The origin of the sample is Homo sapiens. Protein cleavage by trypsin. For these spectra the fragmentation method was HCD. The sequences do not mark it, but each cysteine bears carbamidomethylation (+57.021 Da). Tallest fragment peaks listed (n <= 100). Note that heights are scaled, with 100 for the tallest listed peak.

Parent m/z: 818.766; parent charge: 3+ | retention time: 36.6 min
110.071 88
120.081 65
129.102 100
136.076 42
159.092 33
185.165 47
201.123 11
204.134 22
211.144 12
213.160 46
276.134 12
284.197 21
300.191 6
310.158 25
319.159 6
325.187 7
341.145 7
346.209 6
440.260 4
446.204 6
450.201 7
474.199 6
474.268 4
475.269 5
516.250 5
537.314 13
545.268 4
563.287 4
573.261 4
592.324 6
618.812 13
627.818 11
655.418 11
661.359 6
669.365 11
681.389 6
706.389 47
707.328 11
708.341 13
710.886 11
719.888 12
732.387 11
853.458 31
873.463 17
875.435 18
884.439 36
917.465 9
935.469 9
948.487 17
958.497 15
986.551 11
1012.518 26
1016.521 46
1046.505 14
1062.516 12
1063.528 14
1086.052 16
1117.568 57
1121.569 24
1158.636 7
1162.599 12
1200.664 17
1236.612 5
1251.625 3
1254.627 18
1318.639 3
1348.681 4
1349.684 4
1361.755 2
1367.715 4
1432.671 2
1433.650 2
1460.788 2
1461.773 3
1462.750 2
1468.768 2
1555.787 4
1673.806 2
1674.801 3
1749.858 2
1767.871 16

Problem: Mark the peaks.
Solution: 110.071 -> imm H | 120.081 -> imm F | 136.076 -> imm Y | 185.165 -> a2 | 201.123 -> int LS | 213.160 -> b2 | 276.134 -> int AFG | 284.197 -> b3 | 592.324 -> b12-NH3 2+ | 618.812 -> y10-H2O 2+ | 627.818 -> y10 2+ | 669.365 -> b13 2+ | 706.389 -> y6 | 710.886 -> b14-H2O 2+ | 719.888 -> b14 2+ | 853.458 -> y7 | 875.435 -> y15-H2O 2+ | 884.439 -> y15 2+ | 948.487 -> y16 2+ | 1012.518 -> y18 2+ | 1016.521 -> y8 | 1086.052 -> y19 2+ | 1117.568 -> y9 | 1121.569 -> y20 2+ | 1200.664 -> b12 | 1236.612 -> y10-H2O | 1254.627 -> y10 | 1367.715 -> y11 | 1468.768 -> y12 | 1555.787 -> y13 | 1749.858 -> y15-H2O | 1767.871 -> y15

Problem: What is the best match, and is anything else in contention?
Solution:
  VLAFGAKPDSTLHTYFPSFLSR: 0.99

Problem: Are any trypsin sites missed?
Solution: None present.

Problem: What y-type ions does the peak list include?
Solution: y6, y7, y8, y9, y10, y11, y12, y13, y15, y16, y18, y19 and y20.

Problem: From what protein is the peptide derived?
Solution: Transmembrane protein 214 (TMEM214, Q6NUQ4), residues 351 to 372.

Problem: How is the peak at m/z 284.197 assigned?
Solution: At m/z 284.197: b3, corresponding to the first 3 residues (VLA), charge 1+.